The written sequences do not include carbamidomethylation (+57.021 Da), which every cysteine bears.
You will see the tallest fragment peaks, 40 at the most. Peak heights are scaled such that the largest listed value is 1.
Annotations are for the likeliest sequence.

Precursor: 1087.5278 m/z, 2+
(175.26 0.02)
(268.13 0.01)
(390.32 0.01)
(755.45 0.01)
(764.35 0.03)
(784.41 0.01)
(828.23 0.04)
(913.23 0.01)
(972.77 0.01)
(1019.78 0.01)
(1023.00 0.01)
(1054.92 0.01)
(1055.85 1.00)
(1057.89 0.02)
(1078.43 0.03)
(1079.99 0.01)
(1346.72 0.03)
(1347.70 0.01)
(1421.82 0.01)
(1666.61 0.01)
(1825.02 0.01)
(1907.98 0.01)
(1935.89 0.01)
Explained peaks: y1 (175.26); y6 (828.23); b2 (268.13); b13 (1346.72); p-H2O²⁺ (1078.43); b13 iso1 (1347.70)
Hits: {"[Gln->pyro-Glu]-QRPVPQPSSASLDEYTLM[Oxidation]R": 0.60, "anything else": 0.40}
Measured neutral mass: 2173.041 Da

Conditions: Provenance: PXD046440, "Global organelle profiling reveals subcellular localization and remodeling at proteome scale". Species in the dataset: Homo sapiens and Human coronavirus OC43. Conditions of this sample: strain: HEK293; material: cells. Peptides were generated by digestion with trypsin. The instrument in this experiment was Orbitrap Fusion Lumos; ions were fragmented by HCD. Low-resolution MS/MS; allow 0.5 m/z on fragment masses.